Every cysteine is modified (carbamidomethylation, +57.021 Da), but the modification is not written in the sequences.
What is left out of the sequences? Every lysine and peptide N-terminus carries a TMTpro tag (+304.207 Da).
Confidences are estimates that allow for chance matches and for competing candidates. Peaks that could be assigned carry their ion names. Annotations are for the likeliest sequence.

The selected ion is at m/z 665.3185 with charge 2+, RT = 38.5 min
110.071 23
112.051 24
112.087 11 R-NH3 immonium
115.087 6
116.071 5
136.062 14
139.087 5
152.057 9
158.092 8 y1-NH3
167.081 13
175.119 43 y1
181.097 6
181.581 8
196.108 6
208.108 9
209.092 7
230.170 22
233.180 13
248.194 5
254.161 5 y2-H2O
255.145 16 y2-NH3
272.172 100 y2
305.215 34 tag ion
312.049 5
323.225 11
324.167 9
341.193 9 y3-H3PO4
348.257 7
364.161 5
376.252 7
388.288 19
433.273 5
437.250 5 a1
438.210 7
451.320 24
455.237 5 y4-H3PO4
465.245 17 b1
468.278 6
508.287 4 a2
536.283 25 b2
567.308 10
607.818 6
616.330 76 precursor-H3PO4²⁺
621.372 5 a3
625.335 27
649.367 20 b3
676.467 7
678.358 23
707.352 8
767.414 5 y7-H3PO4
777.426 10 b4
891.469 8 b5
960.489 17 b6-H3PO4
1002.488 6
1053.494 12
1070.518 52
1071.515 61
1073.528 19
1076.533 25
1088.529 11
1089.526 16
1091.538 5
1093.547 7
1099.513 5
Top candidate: CALQNS[Phospho]PR - confident
Formula: C45[13C]7H90N15[15N]2O19PS
Calculated mass: 1328.6233 Da
Mass error: -0.6 ppm
Bond coverage: 7 of 7
Protein match: Terminal uridylyltransferase 4 (TUT4, Q5TAX3)
Measured neutral mass: 1328.622 Da

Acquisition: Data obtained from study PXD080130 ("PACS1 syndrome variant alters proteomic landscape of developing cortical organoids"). The sample derives from Homo sapiens. Conditions of this sample: material: cortical organoids. enzyme=trypsin. Run on Orbitrap Fusion Lumos, fragmented with HCD.